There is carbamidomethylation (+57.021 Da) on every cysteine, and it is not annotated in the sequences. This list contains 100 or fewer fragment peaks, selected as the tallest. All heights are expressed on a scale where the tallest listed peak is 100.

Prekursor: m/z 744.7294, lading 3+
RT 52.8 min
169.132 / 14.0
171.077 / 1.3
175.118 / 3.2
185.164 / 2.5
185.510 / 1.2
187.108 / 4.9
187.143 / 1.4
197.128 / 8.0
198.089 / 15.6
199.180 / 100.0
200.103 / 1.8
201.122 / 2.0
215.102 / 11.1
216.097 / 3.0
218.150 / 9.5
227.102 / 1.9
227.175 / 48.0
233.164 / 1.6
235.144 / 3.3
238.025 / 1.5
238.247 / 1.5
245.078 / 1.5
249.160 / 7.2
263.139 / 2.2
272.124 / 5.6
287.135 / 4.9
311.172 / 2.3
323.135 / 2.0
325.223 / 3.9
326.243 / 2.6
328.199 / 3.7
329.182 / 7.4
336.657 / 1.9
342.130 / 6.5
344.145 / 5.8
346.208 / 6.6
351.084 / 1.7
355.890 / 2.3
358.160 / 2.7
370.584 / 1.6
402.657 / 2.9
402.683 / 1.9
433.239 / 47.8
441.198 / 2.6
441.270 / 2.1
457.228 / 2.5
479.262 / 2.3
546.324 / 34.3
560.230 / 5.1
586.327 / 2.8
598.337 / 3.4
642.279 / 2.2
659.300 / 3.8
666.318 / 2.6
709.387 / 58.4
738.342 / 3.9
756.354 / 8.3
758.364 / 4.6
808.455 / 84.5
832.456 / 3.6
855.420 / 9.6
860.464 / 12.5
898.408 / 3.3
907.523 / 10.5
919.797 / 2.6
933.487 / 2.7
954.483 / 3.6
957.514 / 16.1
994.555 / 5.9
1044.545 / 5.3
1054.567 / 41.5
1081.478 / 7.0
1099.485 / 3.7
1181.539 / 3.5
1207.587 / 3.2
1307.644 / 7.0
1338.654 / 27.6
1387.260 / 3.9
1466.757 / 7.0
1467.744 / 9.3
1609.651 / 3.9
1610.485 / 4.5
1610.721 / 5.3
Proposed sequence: LIVDEPVKDDNSVVYLSQAK
Chance of being right: 99%
Other contenders: none found
PTMs: none | Share of listed intensity explained: 69% | Cleavages seen: 13 of 19 | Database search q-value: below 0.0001 | Protein match: vesicle-fusing ATPase (G4M0P7) | Residues: 23-42 | Species: Schistosoma mansoni | Measured neutral mass: 2231.166 Da
Annotated peaks:
a2 199.180
y7 808.455
y6 709.387
b2 227.175
y4 433.239
y5 546.324
y12 1338.654
PV-CO internal 169.132
VD internal 215.102
y8 907.523
y2 218.150
PV internal 197.128
y3-NH3 329.182
y13 1466.757
b12-H2O 1307.644
y3 346.208
DEP internal 342.130
y9 994.555
VDE internal 344.145
SV internal 187.108
SQA internal 287.135
PVK internal 325.223
y3-H2O 328.199
VY-CO internal 235.144
SQ internal 216.097
VDEP internal 441.198
b3 326.243
IVDE internal 457.228
VY internal 263.139
b4 441.270
y2-NH3 201.122
EP internal 227.102
QA internal 200.103
DE internal 245.078

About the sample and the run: Sample organism: Schistosoma mansoni. Experimental condition: material: esophageal fragment of adult worm; time: adult, 45 days after mouse infection. The digesting enzyme was trypsin. Data acquired on Q Exactive HF.